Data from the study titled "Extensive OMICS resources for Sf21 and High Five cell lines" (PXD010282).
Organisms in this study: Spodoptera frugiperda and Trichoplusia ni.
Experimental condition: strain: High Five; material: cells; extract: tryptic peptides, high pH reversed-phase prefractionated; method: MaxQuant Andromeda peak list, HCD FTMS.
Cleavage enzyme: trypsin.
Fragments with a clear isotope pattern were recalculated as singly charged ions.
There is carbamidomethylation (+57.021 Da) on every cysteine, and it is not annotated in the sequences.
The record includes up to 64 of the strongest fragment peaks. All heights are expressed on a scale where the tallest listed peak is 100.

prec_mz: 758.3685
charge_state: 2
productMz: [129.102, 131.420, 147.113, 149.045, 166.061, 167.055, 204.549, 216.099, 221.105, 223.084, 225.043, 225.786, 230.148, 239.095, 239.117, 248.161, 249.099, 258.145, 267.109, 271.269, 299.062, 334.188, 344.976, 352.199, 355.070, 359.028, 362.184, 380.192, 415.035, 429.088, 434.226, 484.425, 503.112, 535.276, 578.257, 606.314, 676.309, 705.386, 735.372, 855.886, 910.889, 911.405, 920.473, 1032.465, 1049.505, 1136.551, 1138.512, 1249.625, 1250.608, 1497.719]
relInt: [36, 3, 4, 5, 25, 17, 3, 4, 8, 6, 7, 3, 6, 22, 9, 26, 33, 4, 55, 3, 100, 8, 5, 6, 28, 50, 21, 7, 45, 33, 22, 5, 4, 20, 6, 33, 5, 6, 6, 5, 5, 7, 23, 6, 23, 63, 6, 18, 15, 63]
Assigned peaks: 147.113 [y1], 248.161 [y2], 434.226 [y4], 535.276 [y5], 606.314 [y6], 705.386 [y7], 920.473 [y9], 1049.505 [y10], 1136.551 [y11], 1249.625 [y12], 166.061 [b1], 267.109 [b2], 380.192 [b3], 129.102 [y1-H2O], 230.148 [y2-H2O], 249.099 [b2-H2O], 362.184 [b3-H2O], 578.257 [b5-H2O], 676.309 [b13-H2O++], 239.117 [a2], 352.199 [a3], 216.099 [internal TN]
Best hit: (+27.99)-HTLSETNVATGETK - 90%
Calculated mass: 1514.7213 Da
Mass error: +0.8 ppm
Matched intensity: 49%
Backbone bonds with an ion: 11 of 13
Source protein: Succinate dehydrogenase [ubiquinone] flavoprotein subunit, mitochondrial (LOC113493067, A0A7E5VEH7)
Position in protein: 617-630
Taxon: Trichoplusia ni
Residues whose order the peaks leave open: T6-N7, G11-E12